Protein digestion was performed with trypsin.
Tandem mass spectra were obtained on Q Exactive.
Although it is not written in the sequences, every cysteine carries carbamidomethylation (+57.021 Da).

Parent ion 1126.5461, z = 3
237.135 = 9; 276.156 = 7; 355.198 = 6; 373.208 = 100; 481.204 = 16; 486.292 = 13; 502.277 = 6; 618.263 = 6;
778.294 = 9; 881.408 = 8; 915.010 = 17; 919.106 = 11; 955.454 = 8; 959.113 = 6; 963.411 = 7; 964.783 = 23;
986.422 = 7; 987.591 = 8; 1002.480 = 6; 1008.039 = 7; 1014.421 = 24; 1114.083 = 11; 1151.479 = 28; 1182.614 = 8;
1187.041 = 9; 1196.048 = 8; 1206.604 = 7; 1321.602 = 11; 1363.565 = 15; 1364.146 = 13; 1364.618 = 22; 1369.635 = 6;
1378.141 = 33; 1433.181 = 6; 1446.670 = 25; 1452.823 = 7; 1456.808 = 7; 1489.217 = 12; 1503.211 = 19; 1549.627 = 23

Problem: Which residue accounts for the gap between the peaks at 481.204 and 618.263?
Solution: The residue mass of histidine (H) is 137.059, which matches the gap of 137.059.

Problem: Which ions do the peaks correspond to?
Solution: [(373.208, "y3"), (1378.141, "b25^2"), (1151.479, "b9"), (1446.670, "b26^2"), (1014.421, "b8"), (1549.627, "b13"), (1503.211, "b27^2"), (915.010, "y17^2"), (481.204, "b4"), (1363.565, "b11"), (486.292, "y4"), (1114.083, "y21^2"), (1321.602, "b24^2"), (778.294, "b6"), (237.135, "b2"), (1187.041, "b21-18^2"), (1182.614, "y22^2"), (1196.048, "b21^2"), (276.156, "y2"), (986.422, "a8"), (1452.823, "y14"), (963.411, "b16^2"), (1008.039, "y19^2"), (1369.635, "b25-17^2"), (355.198, "y3-18"), (618.263, "b5"), (502.277, "internal PPGIH")]

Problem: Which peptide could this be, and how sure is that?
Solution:
1. HVEDHCHVHPDADGYRPPVATPPGIHIPEK [99%]

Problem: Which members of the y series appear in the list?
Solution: y2, y3, y4, y14, y17, y19, y21 and y22.

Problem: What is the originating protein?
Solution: Uncharacterized protein (M513_10152, A0A085LVK4), residues 216 to 245 (other genes whose proteins hold it: 1).

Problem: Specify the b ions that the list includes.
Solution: b2, b4, b5, b6, b8, b9, b11, b13, b16, b21, b24, b25, b26 and b27.